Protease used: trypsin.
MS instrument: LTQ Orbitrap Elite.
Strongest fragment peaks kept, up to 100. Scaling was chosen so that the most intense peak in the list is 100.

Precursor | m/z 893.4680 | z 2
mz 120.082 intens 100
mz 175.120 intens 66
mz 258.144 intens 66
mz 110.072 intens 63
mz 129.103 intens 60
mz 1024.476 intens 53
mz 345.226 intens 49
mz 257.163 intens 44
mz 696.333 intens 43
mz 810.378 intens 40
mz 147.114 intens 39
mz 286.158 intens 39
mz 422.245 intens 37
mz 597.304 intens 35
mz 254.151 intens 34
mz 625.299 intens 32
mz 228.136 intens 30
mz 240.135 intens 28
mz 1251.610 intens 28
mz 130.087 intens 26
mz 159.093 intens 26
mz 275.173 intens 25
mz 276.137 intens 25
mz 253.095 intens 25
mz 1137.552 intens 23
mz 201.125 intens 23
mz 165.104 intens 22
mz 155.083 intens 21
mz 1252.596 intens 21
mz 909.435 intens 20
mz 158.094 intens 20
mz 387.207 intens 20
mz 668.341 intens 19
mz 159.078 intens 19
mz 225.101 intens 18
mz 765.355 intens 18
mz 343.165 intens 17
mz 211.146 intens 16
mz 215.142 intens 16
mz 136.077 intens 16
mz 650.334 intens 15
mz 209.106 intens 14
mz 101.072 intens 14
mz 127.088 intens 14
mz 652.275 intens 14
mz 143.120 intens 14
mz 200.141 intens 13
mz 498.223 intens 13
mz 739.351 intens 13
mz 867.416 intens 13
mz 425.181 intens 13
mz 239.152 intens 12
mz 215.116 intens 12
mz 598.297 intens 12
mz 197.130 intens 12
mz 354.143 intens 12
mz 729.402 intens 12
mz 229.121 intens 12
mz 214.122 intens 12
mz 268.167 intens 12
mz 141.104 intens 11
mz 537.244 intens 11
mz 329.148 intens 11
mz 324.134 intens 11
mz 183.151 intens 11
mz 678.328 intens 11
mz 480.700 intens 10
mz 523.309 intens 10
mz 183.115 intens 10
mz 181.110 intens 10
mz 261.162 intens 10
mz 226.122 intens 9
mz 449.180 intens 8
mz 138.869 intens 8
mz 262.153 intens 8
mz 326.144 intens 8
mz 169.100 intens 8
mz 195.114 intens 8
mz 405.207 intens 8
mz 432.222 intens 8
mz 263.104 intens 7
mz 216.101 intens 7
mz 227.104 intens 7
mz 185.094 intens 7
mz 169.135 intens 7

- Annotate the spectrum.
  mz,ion
147.114,y1 +K
275.173,y2 +Q
422.245,y3 +F
159.078,b2 +AS
625.299,b6
696.333,b7 +A
810.378,b8 +N
909.435,b9 +V
1024.476,b10 +D
1137.552,b11 +L
1251.610,b12 +N
129.103,y1-H2O
130.087,y1-NH3
257.163,y2-H2O
258.144,y2-NH3
405.207,y3-NH3
254.151,b3-H2O
678.328,b7-H2O
597.304,a6
668.341,a7
324.134,int DHA
329.148,int NVD
343.165,int DLN
354.143,int TDH
425.181,int TDHA
101.072,imm(Q)
110.072,imm(H)
120.082,imm(F)

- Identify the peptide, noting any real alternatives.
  {"ASLTDHANVDLNIFQK": "99%"}

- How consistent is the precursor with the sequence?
  The computed m/z is 893.4601; the error is therefore +8.8 ppm.

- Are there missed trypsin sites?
  No.

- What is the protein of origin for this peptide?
  Voltage-dependent anion channel protein 2 (CLF_102045, H2KPI5, Clonorchis sinensis), residues 182 to 197.

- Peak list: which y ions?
  y1, y2 and y3.